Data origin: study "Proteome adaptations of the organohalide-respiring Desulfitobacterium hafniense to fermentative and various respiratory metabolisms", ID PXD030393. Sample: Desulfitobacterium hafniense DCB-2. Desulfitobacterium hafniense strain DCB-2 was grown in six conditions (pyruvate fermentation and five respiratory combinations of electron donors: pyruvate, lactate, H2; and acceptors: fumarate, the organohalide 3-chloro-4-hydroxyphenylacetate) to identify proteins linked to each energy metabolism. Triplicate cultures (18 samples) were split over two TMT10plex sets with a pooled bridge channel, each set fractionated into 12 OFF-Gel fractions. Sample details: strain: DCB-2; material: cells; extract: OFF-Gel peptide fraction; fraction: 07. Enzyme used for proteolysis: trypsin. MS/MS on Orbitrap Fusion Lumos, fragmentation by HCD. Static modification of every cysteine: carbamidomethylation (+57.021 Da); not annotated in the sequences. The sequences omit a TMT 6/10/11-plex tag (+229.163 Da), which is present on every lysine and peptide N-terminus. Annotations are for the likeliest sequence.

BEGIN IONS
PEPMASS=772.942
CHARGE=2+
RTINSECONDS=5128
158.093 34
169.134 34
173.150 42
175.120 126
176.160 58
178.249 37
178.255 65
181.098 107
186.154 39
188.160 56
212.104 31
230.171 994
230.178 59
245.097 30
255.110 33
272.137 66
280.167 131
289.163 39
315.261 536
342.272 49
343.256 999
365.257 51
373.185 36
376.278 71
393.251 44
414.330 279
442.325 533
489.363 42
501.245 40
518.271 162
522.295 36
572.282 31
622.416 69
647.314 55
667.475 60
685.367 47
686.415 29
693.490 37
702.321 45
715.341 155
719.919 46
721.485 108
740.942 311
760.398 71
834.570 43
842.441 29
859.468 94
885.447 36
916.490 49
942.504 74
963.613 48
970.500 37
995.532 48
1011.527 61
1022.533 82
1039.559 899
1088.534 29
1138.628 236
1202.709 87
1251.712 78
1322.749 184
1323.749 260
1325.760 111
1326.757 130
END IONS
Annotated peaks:
* 175.120 = y1 +R
* 289.163 = y2 +N
* 518.271 = y4 +QT
* 647.314 = y5 +E
* 760.398 = y6 +I
* 859.468 = y7 +V
* 343.256 = b1 +L
* 442.325 = b2 +V
* 686.415 = b4 +PM(+15.99)
* 158.093 = y1-NH3
* 272.137 = y2-NH3
* 373.185 = y3-NH3
* 501.245 = y4-NH3
* 842.441 = y7-NH3
* 942.504 = y8-CH4SO
* 1039.559 = y9-CH4SO
* 1138.628 = y10-CH4SO
* 622.416 = b4-CH4SO
* 721.485 = b5-CH4SO
* 834.570 = b6-CH4SO
* 963.613 = b7-CH4SO
* 315.261 = a1
* 414.330 = a2
* 740.942 = precursor-CH4SO++
* 230.171 = cleaved tag
Interpretation: LVPM(+15.99)VIEQTNR
How sure: fairly high, 95%
Monoisotopic mass: 1543.8595 Da; Matched intensity: 69%; Bond coverage: 8 of 10; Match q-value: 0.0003; Protein match: ATP-dependent Clp protease proteolytic subunit 2 (clpP2, Q24S49); Protein positions: 4-14; Organism: Desulfitobacterium hafniense; Precursor neutral mass: 1543.869 Da; Cleavage: one end was not made by the enzyme; Order not fixed by the main ion series: P3-M4, Q8-T9